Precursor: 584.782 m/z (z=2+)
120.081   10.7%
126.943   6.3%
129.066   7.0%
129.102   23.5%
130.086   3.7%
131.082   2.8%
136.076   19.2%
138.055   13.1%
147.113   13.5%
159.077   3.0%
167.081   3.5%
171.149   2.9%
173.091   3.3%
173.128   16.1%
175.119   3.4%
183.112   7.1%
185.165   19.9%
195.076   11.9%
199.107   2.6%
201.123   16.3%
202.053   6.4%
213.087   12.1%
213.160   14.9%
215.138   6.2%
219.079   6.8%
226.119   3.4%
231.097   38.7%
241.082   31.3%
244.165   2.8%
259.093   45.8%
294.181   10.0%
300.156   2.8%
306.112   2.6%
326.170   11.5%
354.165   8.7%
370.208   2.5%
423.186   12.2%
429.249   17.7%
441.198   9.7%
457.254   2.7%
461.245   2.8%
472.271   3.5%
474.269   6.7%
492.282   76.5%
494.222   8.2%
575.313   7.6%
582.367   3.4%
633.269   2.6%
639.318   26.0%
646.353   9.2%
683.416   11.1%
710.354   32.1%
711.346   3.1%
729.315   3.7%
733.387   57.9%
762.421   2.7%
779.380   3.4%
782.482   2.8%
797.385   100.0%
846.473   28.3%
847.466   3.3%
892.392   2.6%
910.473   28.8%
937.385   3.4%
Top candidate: EEISAM(ox)PTFK (prob. 99%)
PTMs: oxidation on M6; Molecular formula: C51H81N11O18S; Cleavages seen: 7 of 9; Measured neutral mass: 1167.549 Da; Order not shown by the fragments: P7-T8
Peaks accounted for: y1 at 147.11, y2 at 294.18, y4 at 492.28, y5 at 639.32, y6 at 710.35, y7 at 797.39, y8 at 910.47, b2 at 259.09, y1-H2O at 129.10, y1-NH3 at 130.09, y4-H2O at 474.27, y6-CH4SO at 646.35, y7-CH4SO at 733.39, y7-H2O at 779.38, y8-CH4SO at 846.47, b2-H2O at 241.08, b3-H2O at 354.17, b4-H2O at 441.20, a2 at 231.10, internal-SA-CO at 131.08, internal-SA at 159.08, internal-IS-CO at 173.13, internal-IS-H2O at 183.11, internal-PT at 199.11, internal-IS at 201.12, internal-AM(ox) at 219.08, internal-SAM(ox) at 306.11, F immonium at 120.08

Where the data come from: Proteins were subjected to digestion with trypsin. Method used for fragmentation: HCD.